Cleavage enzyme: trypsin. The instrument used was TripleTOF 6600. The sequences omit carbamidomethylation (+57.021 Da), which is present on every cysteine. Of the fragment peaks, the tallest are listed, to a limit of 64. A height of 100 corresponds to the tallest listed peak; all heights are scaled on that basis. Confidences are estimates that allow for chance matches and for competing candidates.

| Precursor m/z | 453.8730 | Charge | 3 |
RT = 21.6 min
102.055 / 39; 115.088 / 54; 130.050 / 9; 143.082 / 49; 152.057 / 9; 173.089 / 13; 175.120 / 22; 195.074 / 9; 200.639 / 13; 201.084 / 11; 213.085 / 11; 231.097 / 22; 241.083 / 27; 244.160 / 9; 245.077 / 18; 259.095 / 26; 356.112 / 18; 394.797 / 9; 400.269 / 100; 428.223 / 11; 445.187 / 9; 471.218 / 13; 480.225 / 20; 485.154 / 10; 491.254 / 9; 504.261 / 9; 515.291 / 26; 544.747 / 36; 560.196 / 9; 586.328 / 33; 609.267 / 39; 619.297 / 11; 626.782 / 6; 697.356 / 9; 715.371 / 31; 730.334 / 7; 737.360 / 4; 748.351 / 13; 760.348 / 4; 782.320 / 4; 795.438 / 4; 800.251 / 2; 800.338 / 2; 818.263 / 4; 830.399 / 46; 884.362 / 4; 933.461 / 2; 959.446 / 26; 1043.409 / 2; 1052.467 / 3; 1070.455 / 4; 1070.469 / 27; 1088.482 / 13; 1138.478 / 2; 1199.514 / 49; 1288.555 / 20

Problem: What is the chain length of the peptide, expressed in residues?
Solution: 12 residues.

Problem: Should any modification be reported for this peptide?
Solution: Negative.

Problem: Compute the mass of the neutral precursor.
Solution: Multiplying (m/z − 1.00728) by 3 gives a neutral mass of 1358.597 Da.

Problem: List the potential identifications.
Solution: AAEEEDEADPKR
Confidence: 0.99

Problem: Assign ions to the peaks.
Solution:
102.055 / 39 Imm-E; 115.088 / 54 a(2); 130.050 / 9 ?; 143.082 / 49 b(2); 152.057 / 9 ?; 173.089 / 13 ?; 175.120 / 22 y(1); 195.074 / 9 ?; 200.639 / 13 y(3) 2+; 201.084 / 11 ?; 213.085 / 11 internal DP; 231.097 / 22 ?; 241.083 / 27 ?; 244.160 / 9 ?; 245.077 / 18 internal ED; 259.095 / 26 ?; 356.112 / 18 ?; 394.797 / 9 ?; 400.269 / 100 y(3); 428.223 / 11 ?; 445.187 / 9 ?; 471.218 / 13 y(8)-H2O 2+; 480.225 / 20 y(8) 2+; 485.154 / 10 ?; 491.254 / 9 ?; 504.261 / 9 ?; 515.291 / 26 y(4); 544.747 / 36 y(9) 2+; 560.196 / 9 ?; 586.328 / 33 y(5); 609.267 / 39 y(10) 2+; 619.297 / 11 ?; 626.782 / 6 ?; 697.356 / 9 y(6)-H2O; 715.371 / 31 y(6); 730.334 / 7 ?; 737.360 / 4 ?; 748.351 / 13 ?; 760.348 / 4 ?; 782.320 / 4 ?; 795.438 / 4 ?; 800.251 / 2 ?; 800.338 / 2 ?; 818.263 / 4 ?; 830.399 / 46 y(7); 884.362 / 4 ?; 933.461 / 2 ?; 959.446 / 26 y(8); 1043.409 / 2 ?; 1052.467 / 3 ?; 1070.455 / 4 ?; 1070.469 / 27 y(9)-H2O; 1088.482 / 13 y(9); 1138.478 / 2 ?; 1199.514 / 49 y(10)-H2O; 1288.555 / 20 y(11)

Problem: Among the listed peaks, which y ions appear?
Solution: y1, y3, y4, y5, y6, y7, y8, y9, y10 and y11.

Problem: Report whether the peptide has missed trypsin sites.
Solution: 1 in total, after K11.